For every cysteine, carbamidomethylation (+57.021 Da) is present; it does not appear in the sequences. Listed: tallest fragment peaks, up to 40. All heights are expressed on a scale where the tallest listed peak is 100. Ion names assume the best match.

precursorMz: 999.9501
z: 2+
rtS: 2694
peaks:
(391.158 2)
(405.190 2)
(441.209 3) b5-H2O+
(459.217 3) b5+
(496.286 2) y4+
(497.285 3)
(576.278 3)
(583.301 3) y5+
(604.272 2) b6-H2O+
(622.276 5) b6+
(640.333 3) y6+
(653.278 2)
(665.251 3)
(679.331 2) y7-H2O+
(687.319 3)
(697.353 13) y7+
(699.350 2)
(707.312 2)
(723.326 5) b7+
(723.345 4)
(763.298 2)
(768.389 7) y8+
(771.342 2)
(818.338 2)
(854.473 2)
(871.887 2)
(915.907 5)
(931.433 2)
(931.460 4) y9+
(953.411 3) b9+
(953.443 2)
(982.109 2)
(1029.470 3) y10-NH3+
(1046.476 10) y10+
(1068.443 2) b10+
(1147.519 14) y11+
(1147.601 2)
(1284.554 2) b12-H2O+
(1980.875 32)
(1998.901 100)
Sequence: GLSNSYTETDYAGGSYSVK - 0.99
Modifications: none
Molecular formula: C86H127N21O34
Precursor error: +0.1 ppm
Share of listed intensity explained: 32%
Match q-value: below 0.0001
Protein: SprB (sprB, A1E5U5)
Observed mass: 1997.886 Da

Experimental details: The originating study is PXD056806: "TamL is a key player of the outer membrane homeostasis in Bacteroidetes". The material is from Flavobacterium johnsoniae. The sample: medium: CYE medium. The protein sample was treated with trypsin for digestion. The experiment used timsTOF Pro as its mass spectrometer.